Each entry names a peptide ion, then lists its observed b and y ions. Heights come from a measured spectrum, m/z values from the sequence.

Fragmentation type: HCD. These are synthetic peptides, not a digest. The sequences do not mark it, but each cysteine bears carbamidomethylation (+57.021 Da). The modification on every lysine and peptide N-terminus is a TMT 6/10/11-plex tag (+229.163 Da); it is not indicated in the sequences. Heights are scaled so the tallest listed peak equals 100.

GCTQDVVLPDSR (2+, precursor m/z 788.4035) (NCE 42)
175.119 15 y1+
262.151 100 y2+
287.192 6 b1+
447.222 6 b2+
474.231 6 y4+
548.270 4 b3+
565.296 1 y10++
587.315 2 y5+
676.329 3 b4+
686.383 1 y6+
785.452 6 y7+
791.356 30 b5+
890.424 9 b6+
989.492 4 b7+

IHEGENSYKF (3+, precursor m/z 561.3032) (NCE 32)
166.086 11 y1+
240.660 18 b2++
305.182 22 b3++
333.692 35 b4++
343.254 19 b1+
398.214 51 b5++
455.235 60 b6++
480.313 54 b2+
498.751 40 b7++
523.344 100 y2+
580.283 2 b8++
609.356 24 b3+
666.377 14 b4+
686.407 59 y3+
758.912 2 b9++
773.440 56 y4+
795.420 30 b5+
887.482 34 y5+
909.463 10 b6+
996.495 5 b7+
1016.525 6 y6+
1073.547 10 y7+
1202.589 3 y8+

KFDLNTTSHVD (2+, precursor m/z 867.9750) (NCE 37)
233.113 7 y2+
370.172 48 y3+
457.204 17 y4+
538.829 72 b5++
558.252 5 y5+
587.428 54 b1+
589.353 61 b6++
639.877 56 b7++
683.393 59 b8++
734.497 15 b2+
751.922 20 b9++
801.456 5 b10++
849.523 100 b3+
886.427 6 y8+
962.608 13 b4+
1076.651 43 b5+
1177.698 11 b6+
1278.746 11 b7+
1365.778 16 b8+

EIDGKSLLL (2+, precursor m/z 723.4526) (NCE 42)
245.186 5 y2+
359.213 100 b1+
445.302 2 y4+
472.297 27 b2+
487.808 6 y7++
501.305 20 b5++
544.821 59 b6++
587.324 91 b3+
601.363 46 b7++
644.345 9 b4+
657.905 18 b8++
802.560 5 y5+
859.581 32 y6+
974.608 12 y7+
1001.603 3 b5+
1087.692 8 y8+

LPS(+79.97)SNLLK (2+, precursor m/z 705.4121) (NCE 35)
343.254 100 b1+
376.276 30 y1+
440.307 2 b2+
489.360 14 y2+
534.289 2 y7++
602.444 5 y3+
716.487 4 y4+
803.519 9 y5+
921.464 1 b6+
1034.548 1 b7+
1067.570 2 y7+

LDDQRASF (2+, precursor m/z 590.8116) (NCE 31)
166.086 6 y1+
253.118 7 y2+
343.254 6 b1+
429.238 13 b5++
458.281 16 b2+
464.756 4 b6++
508.272 6 b7++
573.308 100 b3+
608.315 91 y5+
701.367 5 b4+
723.342 14 y6+
838.369 7 y7+

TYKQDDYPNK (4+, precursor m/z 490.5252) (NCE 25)
294.189 98 y3++
375.721 7 y4++
376.276 18 y1+
426.273 12 b3++
490.319 28 y2+
494.281 4 b2+
547.816 10 b5++
587.371 90 y3+
605.329 85 b6++
686.861 100 b7++
750.435 2 y4+

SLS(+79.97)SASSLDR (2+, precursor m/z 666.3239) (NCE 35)
175.119 100 y1+
317.202 30 b1+
403.230 4 y3+
430.286 16 b2+
490.262 5 y4+
577.294 6 y5+
648.331 8 y6+
735.363 23 y7+
755.354 3 b5+
1157.529 4 b9+

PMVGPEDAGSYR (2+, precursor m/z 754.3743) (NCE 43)
175.119 51 y1+
327.223 5 b1+
338.182 10 y2+
425.214 3 y3+
458.263 65 b2+
482.236 8 y4+
553.273 100 y5+
557.332 31 b3+
614.353 26 b4+
668.300 11 y6+
797.342 2 y7+
840.449 4 b6+
894.395 5 y8+
951.417 11 y9+
955.476 12 b7+
1026.513 2 b8+
1050.485 4 y10+
1083.534 1 b9+
1181.526 2 y11+

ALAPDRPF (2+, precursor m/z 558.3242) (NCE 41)
263.139 71 y2+
301.207 100 b1+
414.291 61 b2+
419.240 51 y3+
427.258 45 b6++
485.328 80 b3+
631.320 15 y5+
697.408 38 b5+
702.357 10 y6+
815.441 17 y7+